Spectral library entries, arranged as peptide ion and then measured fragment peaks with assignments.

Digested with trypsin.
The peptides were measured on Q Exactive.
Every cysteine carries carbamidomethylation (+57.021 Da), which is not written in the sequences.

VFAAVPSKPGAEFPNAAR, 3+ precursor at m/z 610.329
120.081; 453 <F immonium>
129.102; 423
143.081; 17 <int(AA)>
143.118; 19
157.097; 37 <int(PS-CO)>
169.133; 18 <int(VP-CO)>
175.118; 30 <y1>
185.092; 94 <int(PS)>
191.118; 35 <int(FA-CO)>
197.128; 50 <int(VP)>
198.124; 33 <int(SK-H2O)>
216.134; 194 <int(SK)>
219.113; 67 <int(FA)>
219.149; 409 <a2>
226.118; 33 <int(PGA)>
242.150; 70 <int(AAV)>
247.144; 295 <b2>
290.150; 122 <int(FAA)>
295.176; 34 <int(PSK-H2O)>
313.187; 341 <int(PSK)>
318.181; 219 <b3>
344.197; 17
361.222; 73 <a4>
389.216; 104 <b4>
515.258; 112 <y10^2>
528.287; 117 <y5>
579.308; 112 <y11^2>
622.824; 31 <y12^2>
671.348; 257 <y13^2>
675.355; 113 <y6>
720.881; 55 <y14^2>
791.918; 55 <y16^2>
804.394; 51 <y7>
875.435; 32 <y8>
932.458; 98 <y9>
1012.486; 35 <y10-NH3>
1029.510; 999 <y10>
1244.630; 47 <y12>
1245.661; 22
1341.694; 124 <y13>
ID confidence: firm, 99%

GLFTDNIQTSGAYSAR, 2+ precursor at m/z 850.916
120.081; 703 <F immonium>
175.119; 211 <y1>
191.080; 136
212.104; 125
290.150; 177
304.724; 151
391.196; 163
496.249; 137 <y4>
624.306; 188 <y6>
671.847; 135
677.391; 161
678.398; 400
711.341; 390 <y7>
812.391; 999 <y8>
829.915; 336
842.920; 156
940.442; 904 <y9>
1053.524; 371 <y10>
1104.510; 159
1104.991; 147
1167.570; 382 <y11>
1192.509; 137
1282.600; 450 <y12>
1383.645; 191 <y13>
ID confidence: firm, 99%

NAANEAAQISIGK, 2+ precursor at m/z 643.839
110.072; 186
129.102; 527 <y1-H2O>
130.086; 97 <y1-NH3>
141.066; 159
147.113; 178 <y1>
158.093; 754 <a2>
175.119; 580
183.150; 108
186.087; 999 <b2>
186.122; 89
204.135; 429 <y2>
231.061; 98
240.096; 92 <b3-NH3>
244.092; 119 <int(NE)>
246.157; 107
257.126; 275 <b3>
315.130; 138 <int(ANE)>
404.252; 413 <y4>
517.334; 188 <y5>
600.383; 415
601.363; 585
626.367; 163
627.346; 728
667.224; 106
716.432; 299 <y7>
746.378; 489
787.470; 312 <y8>
916.504; 190 <y9>
956.508; 164
1030.561; 318 <y10>
1031.549; 115
ID confidence: firm, 99%

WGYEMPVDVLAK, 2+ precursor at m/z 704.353
120.081; 101
129.103; 169 <y1-H2O>
130.065; 170
130.087; 56 <y1-NH3>
136.076; 288 <Y immonium>
147.113; 190 <y1>
157.133; 130
159.092; 531 <W immonium>
173.128; 54
204.134; 160
227.081; 105
228.134; 196
244.107; 269 <b2>
246.072; 119
285.156; 146
293.113; 60
301.187; 999
303.176; 61
312.155; 126 <int(PVD)>
313.151; 189
341.146; 195
359.155; 186
368.193; 54
411.223; 123 <int(PVDV)>
464.249; 298
497.237; 113
524.306; 57 <int(PVDVL)>
650.328; 102
695.837; 141 <prec-NH3^2>
741.450; 402 <y7>
779.368; 110
821.406; 410
872.499; 208 <y8>
892.458; 104
932.435; 104
949.464; 406
1001.526; 63 <y9>
1048.537; 323
1179.561; 92
1221.611; 125 <y11>
ID confidence: firm, 99%